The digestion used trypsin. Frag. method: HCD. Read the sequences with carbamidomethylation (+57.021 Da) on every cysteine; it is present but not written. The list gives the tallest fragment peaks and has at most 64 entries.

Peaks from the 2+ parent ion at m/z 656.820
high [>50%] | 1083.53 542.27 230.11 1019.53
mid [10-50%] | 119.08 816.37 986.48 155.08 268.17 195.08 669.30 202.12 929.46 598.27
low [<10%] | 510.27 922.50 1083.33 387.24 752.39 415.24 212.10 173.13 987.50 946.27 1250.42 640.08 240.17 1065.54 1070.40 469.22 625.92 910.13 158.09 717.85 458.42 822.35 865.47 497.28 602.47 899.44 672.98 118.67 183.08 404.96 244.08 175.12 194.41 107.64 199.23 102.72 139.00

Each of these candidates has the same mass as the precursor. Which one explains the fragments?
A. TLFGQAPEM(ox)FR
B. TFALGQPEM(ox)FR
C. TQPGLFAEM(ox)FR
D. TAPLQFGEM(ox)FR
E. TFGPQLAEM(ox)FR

Option: C; peptide: TQPGLFAEM(ox)FR. Ion matches (b and y): 3 for A, 3 for B, 11 for C, 3 for D and 4 for E.

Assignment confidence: 0.99
Interpreted peaks:
- internal-PG, 155.08
- y1-NH3, 158.09
- y1, 175.12
- a2, 202.12
- b2-H2O, 212.10
- b2, 230.11
- internal-PGL, 268.17
- internal-PGLF, 415.24
- y3, 469.22
- b5, 497.28
- y9-CH4SO++, 510.27
- y9++, 542.27
- y4, 598.27
- y5, 669.30
- y6, 816.37
- y7, 929.46
- y8, 986.48
- y9-CH4SO, 1019.53
- y9, 1083.53